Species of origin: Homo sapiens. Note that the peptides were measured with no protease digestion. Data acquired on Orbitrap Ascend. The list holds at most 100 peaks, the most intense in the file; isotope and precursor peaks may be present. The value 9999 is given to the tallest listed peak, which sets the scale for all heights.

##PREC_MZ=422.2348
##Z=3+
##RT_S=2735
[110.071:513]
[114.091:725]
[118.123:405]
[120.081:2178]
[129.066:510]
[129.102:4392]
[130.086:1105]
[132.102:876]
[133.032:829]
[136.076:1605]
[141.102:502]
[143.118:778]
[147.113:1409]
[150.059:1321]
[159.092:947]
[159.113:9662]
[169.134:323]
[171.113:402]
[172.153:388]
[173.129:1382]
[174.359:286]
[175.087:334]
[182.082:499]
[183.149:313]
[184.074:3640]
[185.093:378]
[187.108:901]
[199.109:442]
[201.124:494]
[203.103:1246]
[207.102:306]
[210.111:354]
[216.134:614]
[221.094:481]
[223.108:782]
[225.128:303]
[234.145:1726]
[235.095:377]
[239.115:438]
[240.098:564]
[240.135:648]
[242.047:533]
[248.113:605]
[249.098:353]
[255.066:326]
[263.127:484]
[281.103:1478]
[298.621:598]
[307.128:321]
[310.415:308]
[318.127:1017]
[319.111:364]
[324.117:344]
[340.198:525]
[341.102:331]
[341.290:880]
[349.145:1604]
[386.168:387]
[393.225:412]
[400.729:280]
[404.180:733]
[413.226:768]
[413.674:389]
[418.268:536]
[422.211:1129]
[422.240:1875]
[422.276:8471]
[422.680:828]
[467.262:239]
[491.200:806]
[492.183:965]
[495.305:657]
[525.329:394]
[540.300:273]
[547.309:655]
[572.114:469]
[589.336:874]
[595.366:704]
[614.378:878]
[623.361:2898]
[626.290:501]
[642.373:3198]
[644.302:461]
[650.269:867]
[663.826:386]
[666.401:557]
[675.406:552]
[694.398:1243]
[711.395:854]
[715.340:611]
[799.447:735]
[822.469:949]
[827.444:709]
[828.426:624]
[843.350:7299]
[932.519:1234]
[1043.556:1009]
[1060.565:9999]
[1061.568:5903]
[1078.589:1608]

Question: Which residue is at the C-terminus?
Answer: Lysine [K].

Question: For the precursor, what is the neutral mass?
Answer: It comes to 1263.683 Da, via (m/z − 1.00728) × 3.

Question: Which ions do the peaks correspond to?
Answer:
imm F	120.081
y1-H2O	129.102
y1-NH3	130.086
y1	147.113
a2	159.113
b2	187.108
y4-NH3++	201.124
y2-H2O	216.134
y2	234.145
y10+++	393.225
y4	418.268
y5	547.309
y10++	589.336
y6	675.406
y7	822.469
y8-H2O	932.519
y9	1078.589

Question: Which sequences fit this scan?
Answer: {"SVQQFKEAISK": "99%"}